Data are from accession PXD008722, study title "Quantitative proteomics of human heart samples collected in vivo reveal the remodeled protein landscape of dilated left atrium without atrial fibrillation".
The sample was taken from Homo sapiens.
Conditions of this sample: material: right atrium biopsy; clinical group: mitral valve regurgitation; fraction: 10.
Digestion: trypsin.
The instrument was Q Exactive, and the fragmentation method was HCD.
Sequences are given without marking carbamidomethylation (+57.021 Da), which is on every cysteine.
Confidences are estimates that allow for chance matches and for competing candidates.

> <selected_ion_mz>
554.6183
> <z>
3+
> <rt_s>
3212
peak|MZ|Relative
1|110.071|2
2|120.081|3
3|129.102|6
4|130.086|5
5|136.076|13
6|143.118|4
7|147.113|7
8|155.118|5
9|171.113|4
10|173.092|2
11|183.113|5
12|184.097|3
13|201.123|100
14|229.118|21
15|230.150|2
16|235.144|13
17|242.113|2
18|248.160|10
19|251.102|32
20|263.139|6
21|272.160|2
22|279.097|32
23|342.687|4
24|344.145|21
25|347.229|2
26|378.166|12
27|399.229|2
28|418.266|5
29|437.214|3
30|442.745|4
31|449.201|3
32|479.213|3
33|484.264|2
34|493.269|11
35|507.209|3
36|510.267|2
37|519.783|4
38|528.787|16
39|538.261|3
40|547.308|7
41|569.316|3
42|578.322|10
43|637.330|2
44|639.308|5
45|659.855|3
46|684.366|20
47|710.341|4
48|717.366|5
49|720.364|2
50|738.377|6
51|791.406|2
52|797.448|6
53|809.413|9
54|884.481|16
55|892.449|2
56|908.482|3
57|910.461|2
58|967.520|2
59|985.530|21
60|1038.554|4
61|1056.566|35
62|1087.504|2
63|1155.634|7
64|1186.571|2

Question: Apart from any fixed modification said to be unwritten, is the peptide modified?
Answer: Yep: deamidation on N1.

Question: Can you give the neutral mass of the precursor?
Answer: From (m/z − 1.00728) × 3 we get 1660.833 Da.

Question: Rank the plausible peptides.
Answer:
  N[Deamidated]LDYVATSIHEAVTK (very strong, 98%)

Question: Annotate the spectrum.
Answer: a2 = 201.123 | y10 = 1056.566 | DY-CO internal = 251.102 | DY internal = 279.097 | b3 = 344.145 | y9 = 985.530 | b2 = 229.118 | y6 = 684.366 | y10++ = 528.787 | y8 = 884.481 | Imm-Y = 136.076 | YV-CO internal = 235.144 | DYV internal = 378.166 | y9++ = 493.269 | y2 = 248.160 | y11++ = 578.322 | y5 = 547.308 | y11 = 1155.634 | y1 = 147.113 | y7 = 797.448 | YV internal = 263.139 | y1-H2O = 129.102 | y13++ = 717.366 | y4 = 418.266 | y1-NH3 = 130.086 | VA internal = 171.113 | y10-H2O = 1038.554 | y8++ = 442.745 | y10-H2O++ = 519.783 | y6++ = 342.687 | VA-CO internal = 143.118 | HEAV internal = 437.214 | a4 = 479.213 | y12++ = 659.855 | b4 = 507.209 | y11-H2O++ = 569.316 | DYVA internal = 449.201 | Imm-H = 110.071 | y9-H2O++ = 484.264 | AT internal = 173.092 | VAT internal = 272.160 | y7++ = 399.229 | y3 = 347.229 | y2-H2O = 230.150 | y9-H2O = 967.520